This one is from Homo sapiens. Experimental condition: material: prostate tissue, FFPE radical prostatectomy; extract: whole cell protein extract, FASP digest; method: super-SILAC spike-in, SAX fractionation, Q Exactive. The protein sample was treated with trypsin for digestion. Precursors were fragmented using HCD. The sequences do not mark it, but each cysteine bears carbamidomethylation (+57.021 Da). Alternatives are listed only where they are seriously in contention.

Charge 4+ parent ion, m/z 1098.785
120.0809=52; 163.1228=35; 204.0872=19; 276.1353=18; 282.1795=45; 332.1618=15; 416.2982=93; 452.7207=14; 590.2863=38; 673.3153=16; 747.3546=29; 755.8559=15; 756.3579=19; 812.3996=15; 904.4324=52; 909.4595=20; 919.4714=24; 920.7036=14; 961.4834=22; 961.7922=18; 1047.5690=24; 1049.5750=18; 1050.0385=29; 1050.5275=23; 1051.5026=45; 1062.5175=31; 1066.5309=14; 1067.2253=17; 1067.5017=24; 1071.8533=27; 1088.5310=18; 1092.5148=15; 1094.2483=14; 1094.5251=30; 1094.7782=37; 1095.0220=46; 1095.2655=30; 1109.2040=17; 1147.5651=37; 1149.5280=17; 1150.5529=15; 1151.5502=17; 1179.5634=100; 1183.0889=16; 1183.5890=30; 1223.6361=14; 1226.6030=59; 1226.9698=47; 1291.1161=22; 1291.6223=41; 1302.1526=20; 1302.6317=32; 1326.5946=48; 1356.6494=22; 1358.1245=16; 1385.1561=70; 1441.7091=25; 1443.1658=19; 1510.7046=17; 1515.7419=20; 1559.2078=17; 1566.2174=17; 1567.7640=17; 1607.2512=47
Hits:
- FRCPETLFQPSFIGMESAGIHETTYNSIMKCDIDIRK	fairly confident, 90%
Modifications: only the fixed ones | Formula: C192H299N51O59S4 | Calculated monoisotopic mass: 4391.0847 Da | Intensity explained: 64% | Backbone bonds with an ion: 14 of 36 | Order not fixed by the main ion series: F1-L7, P10-F12, G19-I20, H21-M29, C31-D34, I35-K37
Annotation:
120.0809=52 imm(F); 163.1228=35 unknown; 204.0872=19 unknown; 276.1353=18 FQ internal; 282.1795=45 unknown; 332.1618=15 PSF internal; 416.2982=93 y3; 452.7207=14 b7^2; 590.2863=38 b9^2; 673.3153=16 b11-18^2; 747.3546=29 b12-17^2; 755.8559=15 b12^2; 756.3579=19 b12^2 isotope; 812.3996=15 b13^2; 904.4324=52 b7; 909.4595=20 unknown; 919.4714=24 y7; 920.7036=14 unknown; 961.4834=22 y25^3; 961.7922=18 unknown; 1047.5690=24 y8; 1049.5750=18 unknown; 1050.0385=29 unknown; 1050.5275=23 unknown; 1051.5026=45 b8; 1062.5175=31 y17^2; 1066.5309=14 unknown; 1067.2253=17 unknown; 1067.5017=24 unknown; 1071.8533=27 y28^3; 1088.5310=18 unknown; 1092.5148=15 unknown; 1094.2483=14 unknown; 1094.5251=30 precursor-17^4; 1094.7782=37 precursor-17^4 isotope; 1095.0220=46 precursor-17^4 2nd isotope; 1095.2655=30 precursor-17^4 3rd isotope; 1109.2040=17 unknown; 1147.5651=37 y19^2; 1149.5280=17 unknown; 1150.5529=15 unknown; 1151.5502=17 unknown; 1179.5634=100 b9; 1183.0889=16 y20^2; 1183.5890=30 y20^2 isotope; 1223.6361=14 unknown; 1226.6030=59 y21^2; 1226.9698=47 unknown; 1291.1161=22 y22^2; 1291.6223=41 y22^2 isotope; 1302.1526=20 unknown; 1302.6317=32 unknown; 1326.5946=48 unknown; 1356.6494=22 y23^2; 1358.1245=16 unknown; 1385.1561=70 y24^2; 1441.7091=25 y25^2; 1443.1658=19 unknown; 1510.7046=17 b12; 1515.7419=20 unknown; 1559.2078=17 unknown; 1566.2174=17 unknown; 1567.7640=17 unknown; 1607.2512=47 y28^2